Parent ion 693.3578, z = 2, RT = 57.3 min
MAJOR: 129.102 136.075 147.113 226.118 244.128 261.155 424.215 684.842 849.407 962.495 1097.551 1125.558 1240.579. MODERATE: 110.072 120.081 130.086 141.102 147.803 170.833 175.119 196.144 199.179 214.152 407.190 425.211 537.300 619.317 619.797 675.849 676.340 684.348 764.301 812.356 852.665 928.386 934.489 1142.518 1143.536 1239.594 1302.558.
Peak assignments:
m/z 147.11: y_1
m/z 261.16: y_2
m/z 424.22: y_3
m/z 537.30: y_4
m/z 619.32: b_5
m/z 849.41: b_7
m/z 425.21: b_7^2
m/z 962.50: b_8
m/z 1125.56: b_9
m/z 1239.59: b_10
m/z 129.10: y_1-18
m/z 130.09: y_1-17
m/z 244.13: y_2-17
m/z 407.19: y_3-17
m/z 684.35: precursor-18^2
m/z 684.84: precursor-17^2
m/z 136.08: imm(Y)
What it could be:
  GREYLTEIYNK | 0.99
Elemental formula: C62H96N16O20; Calculated monoisotopic mass: 1384.6987 Da; Share of listed intensity explained: 71%; Bond coverage: 5 of 10; Protein match: Inner spore coat protein (BATR1942_18400, A0ABM5M311)

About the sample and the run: Species sampled: Bacillus atrophaeus ATCC 9372. Recorded for this sample: strain: ATCC 9372; material: spores; extract: SDS-PAGE single band, trypsin digest. Proteolytic enzyme: trypsin. Recorded on Q Exactive HF.